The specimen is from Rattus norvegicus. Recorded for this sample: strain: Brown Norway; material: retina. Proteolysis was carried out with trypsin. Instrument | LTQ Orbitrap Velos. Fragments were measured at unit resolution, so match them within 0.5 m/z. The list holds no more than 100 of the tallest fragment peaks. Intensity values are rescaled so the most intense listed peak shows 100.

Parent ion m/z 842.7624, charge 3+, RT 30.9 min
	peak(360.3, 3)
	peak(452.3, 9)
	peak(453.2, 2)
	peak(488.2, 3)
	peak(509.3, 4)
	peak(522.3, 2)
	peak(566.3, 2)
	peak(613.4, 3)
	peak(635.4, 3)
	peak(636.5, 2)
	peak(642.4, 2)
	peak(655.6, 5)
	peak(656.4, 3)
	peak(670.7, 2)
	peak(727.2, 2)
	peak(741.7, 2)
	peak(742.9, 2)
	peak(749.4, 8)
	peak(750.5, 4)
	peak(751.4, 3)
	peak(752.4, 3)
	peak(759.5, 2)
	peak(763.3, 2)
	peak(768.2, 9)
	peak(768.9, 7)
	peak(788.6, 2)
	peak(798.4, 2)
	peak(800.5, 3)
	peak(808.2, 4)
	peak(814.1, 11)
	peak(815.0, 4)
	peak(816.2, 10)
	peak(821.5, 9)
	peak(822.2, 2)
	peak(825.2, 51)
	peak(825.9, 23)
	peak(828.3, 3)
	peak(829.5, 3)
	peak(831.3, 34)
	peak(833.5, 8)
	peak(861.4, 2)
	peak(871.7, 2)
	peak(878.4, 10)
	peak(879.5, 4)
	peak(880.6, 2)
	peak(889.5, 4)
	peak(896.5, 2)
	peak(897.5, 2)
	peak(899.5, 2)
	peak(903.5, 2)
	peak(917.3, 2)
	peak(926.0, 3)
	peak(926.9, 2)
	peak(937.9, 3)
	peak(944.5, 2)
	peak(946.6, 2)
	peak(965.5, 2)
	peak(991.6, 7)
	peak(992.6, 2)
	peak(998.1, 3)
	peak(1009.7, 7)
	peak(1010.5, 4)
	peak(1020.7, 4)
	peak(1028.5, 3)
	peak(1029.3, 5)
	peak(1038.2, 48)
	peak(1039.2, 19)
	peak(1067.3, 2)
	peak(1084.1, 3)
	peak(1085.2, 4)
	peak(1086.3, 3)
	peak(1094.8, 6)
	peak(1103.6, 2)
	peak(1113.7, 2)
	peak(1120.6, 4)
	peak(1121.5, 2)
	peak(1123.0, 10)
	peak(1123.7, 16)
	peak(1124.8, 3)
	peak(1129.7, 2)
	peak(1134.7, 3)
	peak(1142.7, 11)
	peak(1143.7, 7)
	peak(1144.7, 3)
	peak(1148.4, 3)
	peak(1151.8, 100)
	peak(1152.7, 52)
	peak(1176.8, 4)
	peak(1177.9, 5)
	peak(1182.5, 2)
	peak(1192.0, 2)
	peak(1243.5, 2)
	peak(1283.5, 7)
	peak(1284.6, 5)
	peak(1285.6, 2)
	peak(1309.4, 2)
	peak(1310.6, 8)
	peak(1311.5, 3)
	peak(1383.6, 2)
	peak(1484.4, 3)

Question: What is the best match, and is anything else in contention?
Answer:
1. SHGGLGGSYKVTVYELENFQGKR (0.99)

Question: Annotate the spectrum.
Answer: 360.3: y3+; 488.2: y4+; 635.4: y5+; 749.4: y6+; 878.4: y7+; 991.6: y8+; 1120.6: y9+; 1283.5: y10+; 1009.7: y17++; 1038.2: y18++; 1094.8: y19++; 1123.0: y20++; 1151.8: y21++; 814.1: y22+++; 452.3: b5+; 509.3: b6+; 944.5: b10+; 1243.5: b13+; 825.2: b16++; 889.5: b17++; 946.6: b18++; 1084.1: b20++; 1142.7: y21-H2O++; 768.2: b15++ or y21+++; 816.2: b9+ or b16-H2O++; 453.2: b5+ isotope; 750.5: y6+ isotope; 879.5: y7+ isotope; 992.6: y8+ isotope; 1121.5: y9+ isotope; 1284.6: y10+ isotope

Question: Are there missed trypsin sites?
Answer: missed=2; after K10 and K22.

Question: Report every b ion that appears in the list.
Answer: b5, b6, b10, b13, b16, b17, b18 and b20.

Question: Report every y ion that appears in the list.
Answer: y3, y4, y5, y6, y7, y8, y9, y10, y17, y18, y19, y20, y21 and y22.

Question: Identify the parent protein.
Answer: Beta-crystallin B3 (Crybb3, P02524), residues 16 to 38.